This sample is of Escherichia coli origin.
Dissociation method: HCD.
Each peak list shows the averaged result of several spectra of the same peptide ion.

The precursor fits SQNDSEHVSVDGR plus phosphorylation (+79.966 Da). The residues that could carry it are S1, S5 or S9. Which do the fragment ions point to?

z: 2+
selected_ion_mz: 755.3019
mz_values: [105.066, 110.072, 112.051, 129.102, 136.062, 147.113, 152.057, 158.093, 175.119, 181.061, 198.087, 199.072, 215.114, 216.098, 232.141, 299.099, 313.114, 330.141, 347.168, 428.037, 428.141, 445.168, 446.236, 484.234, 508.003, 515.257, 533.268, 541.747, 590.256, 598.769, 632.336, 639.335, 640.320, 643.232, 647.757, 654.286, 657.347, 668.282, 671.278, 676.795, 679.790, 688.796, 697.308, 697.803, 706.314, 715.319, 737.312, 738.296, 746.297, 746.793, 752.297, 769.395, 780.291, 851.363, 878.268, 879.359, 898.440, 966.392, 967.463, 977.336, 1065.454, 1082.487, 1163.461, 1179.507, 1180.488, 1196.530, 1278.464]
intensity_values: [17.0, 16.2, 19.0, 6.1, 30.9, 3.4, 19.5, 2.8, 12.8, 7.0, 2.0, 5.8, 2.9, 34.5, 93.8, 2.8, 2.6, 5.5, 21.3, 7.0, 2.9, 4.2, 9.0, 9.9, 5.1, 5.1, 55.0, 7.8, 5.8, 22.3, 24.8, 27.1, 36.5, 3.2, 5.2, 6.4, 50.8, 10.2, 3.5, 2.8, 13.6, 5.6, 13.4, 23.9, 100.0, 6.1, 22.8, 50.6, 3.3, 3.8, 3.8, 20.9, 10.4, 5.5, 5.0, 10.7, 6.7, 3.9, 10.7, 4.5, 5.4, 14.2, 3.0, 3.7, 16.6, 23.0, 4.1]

Modified at S5: SQNDS[Phospho]EHVSVDGR. Localization to S5 is in line with b2 at 216.098, b4 at 445.168 and y11++ at 647.757; localization to S1 is not. The ions y5 at 533.268, y6 at 632.336 and y7 at 769.395 fit S5 and not S9.

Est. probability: 99%
Fragment matches:
| m/z | ion |
|---|---|
| 175.12 | y1 |
| 232.14 | y2 |
| 347.17 | y3 |
| 446.24 | y4 |
| 533.27 | y5 |
| 632.34 | y6 |
| 769.40 | y7 |
| 898.44 | y8 |
| 647.76 | y11++ |
| 216.10 | b2 |
| 330.14 | b3 |
| 445.17 | b4 |
| 878.27 | b7 |
| 977.34 | b8 |
| 1278.46 | b11 |
| 158.09 | y1-NH3 |
| 215.11 | y2-NH3 |
| 515.26 | y5-H2O |
| 967.46 | y9-H3PO4 |
| 484.23 | y9-H3PO4++ |
| 1082.49 | y10-H3PO4 |
| 541.75 | y10-H3PO4++ |
| 1196.53 | y11-H3PO4 |
| 598.77 | y11-H3PO4++ |
| 198.09 | b2-H2O |
| 199.07 | b2-NH3 |
| 313.11 | b3-NH3 |
| 428.14 | b4-NH3 |
| 643.23 | b6-H3PO4 |
| 780.29 | b7-H3PO4 |
| 879.36 | b8-H3PO4 |
| 966.39 | b9-H3PO4 |
| 706.31 | p-H3PO4++ |
| 746.30 | p-H2O++ |
| 746.79 | p-NH3++ |
| 110.07 | imm H |